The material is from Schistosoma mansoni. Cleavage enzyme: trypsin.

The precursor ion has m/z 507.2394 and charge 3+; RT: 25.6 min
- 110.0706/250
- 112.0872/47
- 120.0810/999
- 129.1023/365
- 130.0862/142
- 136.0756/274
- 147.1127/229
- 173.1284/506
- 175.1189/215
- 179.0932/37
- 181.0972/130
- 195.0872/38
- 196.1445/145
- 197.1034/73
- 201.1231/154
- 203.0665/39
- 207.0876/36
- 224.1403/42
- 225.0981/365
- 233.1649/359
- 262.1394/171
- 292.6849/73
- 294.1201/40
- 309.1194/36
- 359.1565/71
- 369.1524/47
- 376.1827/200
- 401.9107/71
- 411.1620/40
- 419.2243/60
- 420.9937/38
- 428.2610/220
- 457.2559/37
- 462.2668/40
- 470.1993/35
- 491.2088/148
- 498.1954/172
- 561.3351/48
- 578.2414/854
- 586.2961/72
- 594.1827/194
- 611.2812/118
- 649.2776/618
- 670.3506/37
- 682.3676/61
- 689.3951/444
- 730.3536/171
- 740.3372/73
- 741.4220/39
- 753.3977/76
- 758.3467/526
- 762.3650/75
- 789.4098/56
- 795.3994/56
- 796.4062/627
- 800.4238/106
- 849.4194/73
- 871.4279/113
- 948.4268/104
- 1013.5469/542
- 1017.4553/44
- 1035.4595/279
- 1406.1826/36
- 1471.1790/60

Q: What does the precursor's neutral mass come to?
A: The value is 1518.696 Da, the product of (m/z − 1.00728) and 3.

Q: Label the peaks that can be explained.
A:
m/z 147.1127: y1+ +K
m/z 262.1394: y2+ +D
m/z 376.1827: y3+ +N
m/z 491.2088: y4+ +D
m/z 578.2414: y5+ +S
m/z 649.2776: y6+ +A
m/z 762.3650: y7+ +L
m/z 948.4268: y9+ +GE
m/z 1035.4595: y10+ +S
m/z 758.3467: b7+
m/z 871.4279: b8+ +L
m/z 129.1023: y1-H2O+
m/z 130.0862: y1-NH3+
m/z 359.1565: y3-NH3+
m/z 1017.4553: y10-H2O+
m/z 740.3372: b7-H2O+
m/z 233.1649: a2+
m/z 730.3536: a7+
m/z 173.1284: internal IS-CO
m/z 197.1034: internal SH-CO
m/z 201.1231: internal IS
m/z 203.0665: internal SD
m/z 207.0876: internal SH-H2O
m/z 225.0981: internal SH
m/z 369.1524: internal SHSG
m/z 411.1620: internal HSGE
m/z 110.0706: imm H
m/z 120.0810: imm F

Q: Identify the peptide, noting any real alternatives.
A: FISHSGELASDNDK
Estimated probability: 99%
Further peaks fit a co-eluting peptide: YC[+57.0215]GAVTVSR/2 at m/z 506.75, with y1+ 175.1189, y4+ 462.2668, y5+ 561.3351, y7+ 689.3951, y8+ 849.4194